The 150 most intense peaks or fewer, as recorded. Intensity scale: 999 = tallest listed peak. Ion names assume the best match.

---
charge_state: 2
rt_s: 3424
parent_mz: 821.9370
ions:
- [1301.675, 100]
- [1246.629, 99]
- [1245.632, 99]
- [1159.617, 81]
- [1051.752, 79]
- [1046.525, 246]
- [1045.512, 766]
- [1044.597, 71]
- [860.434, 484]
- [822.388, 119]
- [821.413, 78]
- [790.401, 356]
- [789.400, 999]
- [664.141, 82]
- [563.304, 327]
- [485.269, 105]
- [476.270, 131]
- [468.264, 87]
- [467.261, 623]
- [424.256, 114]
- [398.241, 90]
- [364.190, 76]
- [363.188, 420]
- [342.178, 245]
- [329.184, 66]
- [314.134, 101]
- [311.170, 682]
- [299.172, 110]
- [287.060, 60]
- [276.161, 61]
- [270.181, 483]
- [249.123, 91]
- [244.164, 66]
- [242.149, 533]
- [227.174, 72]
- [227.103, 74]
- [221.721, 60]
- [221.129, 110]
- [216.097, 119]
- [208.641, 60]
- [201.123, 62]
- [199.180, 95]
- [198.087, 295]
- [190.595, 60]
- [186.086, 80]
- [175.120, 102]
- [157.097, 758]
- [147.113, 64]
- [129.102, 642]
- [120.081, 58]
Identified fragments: 147.113 y1 +K, 363.188 y3 +SE, 476.270 y4 +I, 563.304 y5 +S, 789.400 y7 +PE, 860.434 y8 +A, 1045.512 y10 +GQ, 1245.632 y12 +SI, 157.097 b1 +(carb)-L, 270.181 b2 +L, 398.241 b3 +Q, 485.269 b4 +S, 467.261 b4-H2O, 129.102 a1, 186.086 int GQ, 198.087 int QS-H2O, 201.123 int SI, 216.097 int QS, 227.103 int PE, 242.149 int LQ, 299.172 int IGQ, 311.170 int LQS-H2O, 314.134 int PES, 329.184 int LQS, 364.190 y3 M+1, 468.264 b4-H2O M+1, 790.401 y7 M+1, 1246.629 y12 M+1
Candidates, best first:
#1 (carb)-LLQSIGQAPESISEK	99%
PTMs: carbamylation on the N-terminus
Chemical formula: C70H119N19O26
Bonds covered: 11 of 14
Precursor neutral mass: 1641.859 Da
Order not shown by the fragments: G6-Q7, P9-E10, S13-E14

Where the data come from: In terms of species, the sample is from Homo sapiens. Sample conditions: material: lung tissue; clinical group: lung squamous cell carcinoma tumor; method: label-free LC-MS/MS, Q Exactive, basic reversed-phase fractionation; fraction: bRPLC fraction 09. Proteolytic enzyme: trypsin. Ion dissociation was performed by HCD.